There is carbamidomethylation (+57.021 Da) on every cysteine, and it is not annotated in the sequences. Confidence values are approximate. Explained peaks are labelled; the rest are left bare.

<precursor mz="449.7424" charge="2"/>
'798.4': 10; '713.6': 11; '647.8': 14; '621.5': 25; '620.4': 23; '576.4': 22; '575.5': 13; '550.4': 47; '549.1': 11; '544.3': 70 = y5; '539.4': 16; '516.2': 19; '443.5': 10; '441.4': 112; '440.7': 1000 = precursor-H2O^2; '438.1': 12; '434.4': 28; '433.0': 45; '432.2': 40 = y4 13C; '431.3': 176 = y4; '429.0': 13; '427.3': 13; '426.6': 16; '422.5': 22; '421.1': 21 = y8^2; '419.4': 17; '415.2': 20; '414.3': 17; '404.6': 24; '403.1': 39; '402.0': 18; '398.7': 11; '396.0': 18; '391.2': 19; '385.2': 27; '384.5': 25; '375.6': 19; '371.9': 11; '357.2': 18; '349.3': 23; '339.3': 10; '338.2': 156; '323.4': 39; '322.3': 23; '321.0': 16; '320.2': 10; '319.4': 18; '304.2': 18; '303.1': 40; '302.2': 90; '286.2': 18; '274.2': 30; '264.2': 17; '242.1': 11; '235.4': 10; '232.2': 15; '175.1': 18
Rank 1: GPSP(+15.99)P(+15.99)GAKR (confidence 35%); GP(+15.99)SPP(+15.99)GAKR (confidence 35%); QGYVIYR (confidence 15%)
Measured neutral mass: 897.470 Da

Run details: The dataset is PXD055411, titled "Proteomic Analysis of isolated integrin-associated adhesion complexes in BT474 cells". Sample source (organism): Homo sapiens. Integrin-associated adhesion complexes were isolated from HER2-positive BT474 breast cancer cells plated on different extracellular matrix substrates (fibronectin, collagen, latency-associated peptide) and analysed by proteomics. The study relates to adhesion and receptor trafficking in the context of trastuzumab response, with repeated independent experiments each run as several fractions. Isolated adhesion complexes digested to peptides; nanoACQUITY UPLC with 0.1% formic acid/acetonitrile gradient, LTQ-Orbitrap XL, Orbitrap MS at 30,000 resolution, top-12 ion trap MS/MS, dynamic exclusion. Conditions of this sample: strain: BT474; material: isolated integrin-associated adhesion complexes. Fragments were measured at unit resolution, so match them within 0.5 m/z.